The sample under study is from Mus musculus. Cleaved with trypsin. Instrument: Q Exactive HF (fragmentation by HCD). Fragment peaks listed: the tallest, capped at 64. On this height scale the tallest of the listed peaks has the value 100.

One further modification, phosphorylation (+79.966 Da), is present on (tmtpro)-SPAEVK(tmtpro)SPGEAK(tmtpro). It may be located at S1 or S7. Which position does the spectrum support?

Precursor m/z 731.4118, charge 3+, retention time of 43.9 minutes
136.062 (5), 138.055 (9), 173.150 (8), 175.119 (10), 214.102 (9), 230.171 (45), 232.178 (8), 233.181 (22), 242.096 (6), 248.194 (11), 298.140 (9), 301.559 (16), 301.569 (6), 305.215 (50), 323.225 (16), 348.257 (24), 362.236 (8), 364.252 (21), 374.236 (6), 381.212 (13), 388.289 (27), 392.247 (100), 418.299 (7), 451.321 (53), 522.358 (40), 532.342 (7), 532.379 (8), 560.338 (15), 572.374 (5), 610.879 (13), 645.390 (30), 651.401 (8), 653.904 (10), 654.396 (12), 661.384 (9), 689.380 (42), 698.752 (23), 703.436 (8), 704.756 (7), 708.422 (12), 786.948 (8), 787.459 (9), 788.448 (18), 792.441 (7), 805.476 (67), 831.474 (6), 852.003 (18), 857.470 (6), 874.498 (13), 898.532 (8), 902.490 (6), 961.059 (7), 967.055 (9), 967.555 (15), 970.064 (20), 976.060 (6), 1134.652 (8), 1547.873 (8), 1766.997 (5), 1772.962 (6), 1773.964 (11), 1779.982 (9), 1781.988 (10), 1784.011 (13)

The ion evidence from b(1) at 392.247, b(3) at 560.338 and b(4) at 689.380 matches a modified S7 and not a modification on S1. The position is S7, as in (tmtpro)-SPAEVK(tmtpro)S(ph)PGEAK(tmtpro).

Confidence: confident
Peak annotations:
298.140 int. PAE
305.215 cleaved tag
364.252 a(1)
392.247 b(1)
451.321 y(1)
522.358 y(2)
532.342 a(3)
532.379 int. VK(tmtpro)
560.338 b(3)
610.879 b(6)²⁺
645.390 b(7)-H3PO4²⁺
651.401 y(3)
653.904 y(7)-H3PO4²⁺
661.384 a(4)
689.380 b(4)
698.752 p-H3PO4³⁺
703.436 y(8)-H3PO4²⁺
708.422 y(4)
786.948 b(10)-H3PO4²⁺
787.459 y(5)-H2O
788.448 b(5)
805.476 y(5)
852.003 y(11)-H3PO4²⁺
874.498 y(6)-H3PO4